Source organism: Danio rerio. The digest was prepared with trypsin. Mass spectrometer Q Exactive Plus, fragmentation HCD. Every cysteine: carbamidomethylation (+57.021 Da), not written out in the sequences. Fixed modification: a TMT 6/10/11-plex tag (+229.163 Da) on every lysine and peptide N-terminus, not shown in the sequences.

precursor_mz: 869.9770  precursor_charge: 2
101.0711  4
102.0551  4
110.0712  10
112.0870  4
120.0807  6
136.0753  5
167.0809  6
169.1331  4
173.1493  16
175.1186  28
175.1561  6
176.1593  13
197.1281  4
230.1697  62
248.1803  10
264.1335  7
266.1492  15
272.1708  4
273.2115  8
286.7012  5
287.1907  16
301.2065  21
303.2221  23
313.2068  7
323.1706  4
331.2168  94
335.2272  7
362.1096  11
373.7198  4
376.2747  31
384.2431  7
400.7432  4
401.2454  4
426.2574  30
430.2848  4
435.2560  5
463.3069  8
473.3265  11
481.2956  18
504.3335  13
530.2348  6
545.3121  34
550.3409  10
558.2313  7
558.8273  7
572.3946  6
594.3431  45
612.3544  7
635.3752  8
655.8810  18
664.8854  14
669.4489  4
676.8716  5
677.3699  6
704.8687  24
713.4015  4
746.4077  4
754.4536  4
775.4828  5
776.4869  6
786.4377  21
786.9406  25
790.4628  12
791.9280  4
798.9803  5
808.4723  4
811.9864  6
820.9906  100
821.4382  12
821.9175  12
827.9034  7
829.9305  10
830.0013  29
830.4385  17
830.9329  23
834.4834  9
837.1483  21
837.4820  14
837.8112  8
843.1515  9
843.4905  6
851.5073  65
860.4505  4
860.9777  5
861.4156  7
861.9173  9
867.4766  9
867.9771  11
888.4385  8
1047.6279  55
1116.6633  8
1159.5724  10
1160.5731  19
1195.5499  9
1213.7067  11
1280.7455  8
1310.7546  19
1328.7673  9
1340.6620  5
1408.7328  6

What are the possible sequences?
TPPS(ph)PVPPQLLQR
How sure: very strong
Runners-up: -

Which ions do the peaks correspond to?
820.9906 p-H3PO4++, 331.2168 b1, 851.5073 y7, 230.1697 intact tag, 1047.6279 y9, 594.3431 b4-H3PO4, 426.2574 y7++, 175.1186 y1, 704.8687 y12++, 303.2221 a1, 1310.7546 y12-H3PO4, 655.8810 y12-H3PO4++, 790.4628 b6-H3PO4, 362.1096 int PPS(ph), 1213.7067 y11-H3PO4, 834.4834 y7-NH3, 888.4385 b6, 558.8273 y10-H3PO4++, 558.2313 int PPS(ph)PV, 1408.7328 y12, 101.0711 imm(Q), 754.4536 y6, 112.0870 imm(R-NH3), 197.1281 int PV, 169.1331 int PV-CO, 323.1706 int PPQ, 860.4505 a6

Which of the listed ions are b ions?
b1 and b6.